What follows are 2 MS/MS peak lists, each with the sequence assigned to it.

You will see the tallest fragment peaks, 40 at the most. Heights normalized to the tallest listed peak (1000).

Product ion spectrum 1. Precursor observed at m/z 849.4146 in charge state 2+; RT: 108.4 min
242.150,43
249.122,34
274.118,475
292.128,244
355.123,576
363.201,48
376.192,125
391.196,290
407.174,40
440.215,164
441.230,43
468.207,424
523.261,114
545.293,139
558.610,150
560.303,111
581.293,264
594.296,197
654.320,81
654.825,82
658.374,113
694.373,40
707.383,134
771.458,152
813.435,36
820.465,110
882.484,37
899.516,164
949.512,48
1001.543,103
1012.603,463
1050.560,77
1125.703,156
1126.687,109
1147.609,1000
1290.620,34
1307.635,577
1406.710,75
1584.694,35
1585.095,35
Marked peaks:
274.118 b2-H2O
292.128 b2
363.201 a3
376.192 y3
391.196 b3
407.174 FVC[+57.0215] internal
441.230 PTEI internal
523.261 y4
594.296 y5
654.320 y11^2
654.825 y11^2 iso1
707.383 y6
820.465 y7
949.512 y8
1050.560 y9
1147.609 y10
1290.620 y11-NH3
1307.635 y11
1406.710 y12
Peptide matches:
* [+43.0058]-TFVC[+57.0215]PTEIIAFSNR [fairly high]
Calculated mass: 1696.8243 Da; Mass error: -5.7 ppm; Species: Homo sapiens; Residues the ladder does not order: T1-F2, S12-R14

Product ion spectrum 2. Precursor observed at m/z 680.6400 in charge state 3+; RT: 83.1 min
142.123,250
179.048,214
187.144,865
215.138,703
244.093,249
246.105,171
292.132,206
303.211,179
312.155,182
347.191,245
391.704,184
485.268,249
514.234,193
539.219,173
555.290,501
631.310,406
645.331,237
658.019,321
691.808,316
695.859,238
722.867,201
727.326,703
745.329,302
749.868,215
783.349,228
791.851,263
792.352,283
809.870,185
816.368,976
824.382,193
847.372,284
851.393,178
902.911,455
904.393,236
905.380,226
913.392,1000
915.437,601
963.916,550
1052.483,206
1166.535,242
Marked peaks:
179.048 y1
187.144 a2
215.138 b2
244.093 DQ internal
292.132 y2
312.155 b3-H2O
691.808 y13^2
727.326 y14^2
745.329 b7
791.851 y15^2
792.352 y15^2 iso1
816.368 y8
847.372 y16-NH3^2
904.393 y17-H2O^2
913.392 y17^2
915.437 y9
963.916 y18^2
1052.483 y10
1166.535 y11
Peptide matches:
* ITDQEASENHVAATGSHLC[+57.0215] [high]
Calculated mass: 2038.9014 Da; Mass error: -1.6 ppm; Species: Homo sapiens; Residues the ladder does not order: D3-Q4, A12-H17

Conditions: The sample analysed here came from Homo sapiens. Peptides were fragmented with HCD.